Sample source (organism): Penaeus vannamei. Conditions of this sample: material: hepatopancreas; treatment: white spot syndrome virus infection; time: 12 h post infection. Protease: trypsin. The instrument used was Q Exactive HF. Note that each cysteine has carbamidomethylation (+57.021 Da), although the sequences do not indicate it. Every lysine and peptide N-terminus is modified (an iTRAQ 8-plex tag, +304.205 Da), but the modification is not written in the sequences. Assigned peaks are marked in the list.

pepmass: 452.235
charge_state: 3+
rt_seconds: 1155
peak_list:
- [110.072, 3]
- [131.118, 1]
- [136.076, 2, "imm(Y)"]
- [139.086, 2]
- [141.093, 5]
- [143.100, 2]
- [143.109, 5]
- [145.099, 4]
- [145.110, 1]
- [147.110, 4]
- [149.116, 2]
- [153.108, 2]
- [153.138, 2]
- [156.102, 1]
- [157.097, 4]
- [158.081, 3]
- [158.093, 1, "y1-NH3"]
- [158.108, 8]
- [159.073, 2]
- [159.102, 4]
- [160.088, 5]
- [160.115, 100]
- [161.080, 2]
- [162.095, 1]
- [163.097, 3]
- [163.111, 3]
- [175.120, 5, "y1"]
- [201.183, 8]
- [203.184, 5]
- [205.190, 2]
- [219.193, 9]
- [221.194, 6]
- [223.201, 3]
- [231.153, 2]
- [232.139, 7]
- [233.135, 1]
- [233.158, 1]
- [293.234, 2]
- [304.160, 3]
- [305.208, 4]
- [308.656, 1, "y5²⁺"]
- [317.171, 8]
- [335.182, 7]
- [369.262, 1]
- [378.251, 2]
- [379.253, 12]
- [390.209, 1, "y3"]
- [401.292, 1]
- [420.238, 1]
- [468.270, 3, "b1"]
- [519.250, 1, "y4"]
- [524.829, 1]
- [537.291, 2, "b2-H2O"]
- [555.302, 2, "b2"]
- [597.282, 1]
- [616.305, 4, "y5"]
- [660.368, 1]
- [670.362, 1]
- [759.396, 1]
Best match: YSPSPETNR
Conf.: probable, 85%
Other candidates: none
Formula: C51[13C]7H91N16[15N]O20; Monoisotopic mass: 1353.6831 Da; Intensity explained: 8%; Bond coverage: 6 of 8; Protein: Xaa-Pro aminopeptidase 2 (C7M84_012074, A0A423UA16); Organism: Penaeus vannamei; Order not fixed by the main ion series: P3-S4, T7-N8